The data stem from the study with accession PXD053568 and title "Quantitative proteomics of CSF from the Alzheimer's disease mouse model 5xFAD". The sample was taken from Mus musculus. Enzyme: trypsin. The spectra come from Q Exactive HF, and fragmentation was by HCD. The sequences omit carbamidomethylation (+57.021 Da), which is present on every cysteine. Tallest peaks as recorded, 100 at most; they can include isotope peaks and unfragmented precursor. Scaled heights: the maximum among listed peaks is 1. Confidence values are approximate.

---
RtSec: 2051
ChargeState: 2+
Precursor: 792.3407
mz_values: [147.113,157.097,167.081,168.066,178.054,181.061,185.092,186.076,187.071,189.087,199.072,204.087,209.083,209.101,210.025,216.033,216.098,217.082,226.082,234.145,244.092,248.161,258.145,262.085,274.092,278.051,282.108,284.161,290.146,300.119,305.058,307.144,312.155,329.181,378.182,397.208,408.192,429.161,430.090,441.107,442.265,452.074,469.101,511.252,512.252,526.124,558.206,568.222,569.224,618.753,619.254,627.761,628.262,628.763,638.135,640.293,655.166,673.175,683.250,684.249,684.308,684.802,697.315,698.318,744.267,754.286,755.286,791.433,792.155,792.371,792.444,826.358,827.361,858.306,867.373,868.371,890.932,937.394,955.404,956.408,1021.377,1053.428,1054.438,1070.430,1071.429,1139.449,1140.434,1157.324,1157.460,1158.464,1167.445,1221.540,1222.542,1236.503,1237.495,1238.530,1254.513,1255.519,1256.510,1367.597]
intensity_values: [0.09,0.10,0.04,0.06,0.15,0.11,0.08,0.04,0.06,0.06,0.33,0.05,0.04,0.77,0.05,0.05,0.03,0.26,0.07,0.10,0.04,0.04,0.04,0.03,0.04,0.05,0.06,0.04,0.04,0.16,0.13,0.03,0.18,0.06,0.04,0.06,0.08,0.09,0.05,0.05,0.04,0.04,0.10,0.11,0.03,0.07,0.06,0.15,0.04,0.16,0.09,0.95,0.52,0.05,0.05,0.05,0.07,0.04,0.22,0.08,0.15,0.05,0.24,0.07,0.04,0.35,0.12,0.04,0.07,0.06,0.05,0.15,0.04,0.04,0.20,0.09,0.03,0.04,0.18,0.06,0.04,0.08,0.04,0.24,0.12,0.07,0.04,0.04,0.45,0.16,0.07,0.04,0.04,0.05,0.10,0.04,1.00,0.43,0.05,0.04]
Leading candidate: ESLPSDEEGENYSK, 99%
Modifications: none | Formula: C65H98N16O30 | Matched intensity: 62% | Bonds covered: 12 of 13 | Protein match: Proenkephalin-A (Penk, P22005) | Position in protein: 240-253 | Protein's organism: Mus musculus | Observed mass: 1582.667 Da | Order taken from the database: E1-S2
Fragment annotation:
  147.113 y1
  157.097 PS-CO internal
  167.081 PS-H2O internal
  185.092 PS internal
  187.071 EG internal
  189.087 a2
  199.072 b2-H2O
  216.098 EN-CO internal
  217.082 b2
  226.082 EN-H2O internal
  234.145 y2
  244.092 EN internal
  282.108 PSD-H2O internal
  300.119 PSD internal
  312.155 b3-H2O
  397.208 y3
  429.161 PSDE internal
  511.252 y4
  512.252 y4 13C
  558.206 PSDEE internal
  618.753 y11-H2O^2+
  619.254 y11-H2O^2+ 13C
  627.761 y11^2+
  628.262 y11^2+ 13C
  628.763 y11^2+ 13C2
  640.293 y5
  684.308 y12^2+
  697.315 y6
  698.318 y6 13C
  826.358 y7
  827.361 y7 13C
  937.394 y8-H2O
  955.404 y8
  956.408 y8 13C
  1070.430 y9
  1071.429 y9 13C
  1139.449 y10-H2O
  1140.434 y10-NH3
  1157.460 y10
  1158.464 y10 13C
  1236.503 y11-H2O
  1237.495 y11-NH3
  1254.513 y11
  1255.519 y11 13C
  1367.597 y12